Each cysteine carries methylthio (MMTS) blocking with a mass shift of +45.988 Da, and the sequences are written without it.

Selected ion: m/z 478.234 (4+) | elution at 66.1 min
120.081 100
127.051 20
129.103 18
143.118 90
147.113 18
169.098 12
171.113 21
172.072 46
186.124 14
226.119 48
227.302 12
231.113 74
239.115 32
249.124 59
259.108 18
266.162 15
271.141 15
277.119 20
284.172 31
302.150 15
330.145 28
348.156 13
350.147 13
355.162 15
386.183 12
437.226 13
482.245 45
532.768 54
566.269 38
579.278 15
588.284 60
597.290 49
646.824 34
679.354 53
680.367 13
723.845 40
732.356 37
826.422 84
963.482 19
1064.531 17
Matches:
* EFAVGNVETHFIEH[Oxidation]HK (prob. 0.90)
Molecular formula: C86H124N24O26
Calculated monoisotopic mass: 1908.9119 Da
Intensity explained: 81%
Bond coverage: 13 of 15
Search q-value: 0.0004
Measured neutral mass: 1908.907 Da
Stretches of unproven order: E1-F2, G5-N6
Peak assignments:
mz,ion
120.08,imm(F)
129.10,y1-H2O
143.12,internal-AV-CO
147.11,y1
171.11,internal-AV
172.07,internal-GN
239.12,internal-TH
249.12,a2
259.11,b2-H2O
266.16,y2-H2O
271.14,internal-VGN
277.12,b2
284.17,y2
330.15,b3-H2O
348.16,b3
386.18,internal-THF
437.23,y3
482.25,y7 2+
532.77,y8 2+
566.27,y4
588.28,y9-H2O 2+
597.29,y9 2+
646.82,y10 2+
679.35,y5
723.85,y12-NH3 2+
732.36,y12 2+
826.42,y6
963.48,y7
1064.53,y8

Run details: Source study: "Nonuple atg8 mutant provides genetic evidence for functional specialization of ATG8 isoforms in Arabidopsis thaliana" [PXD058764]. Species: Arabidopsis thaliana. Sample details: strain: Col-0; material: seedlings, 7-day-old; extract: streptavidin pull-down of biotinylated proteins, on-bead trypsin digest. Proteins were cut into peptides with trypsin. Spectra were recorded on Orbitrap Exploris 480 using HCD fragmentation.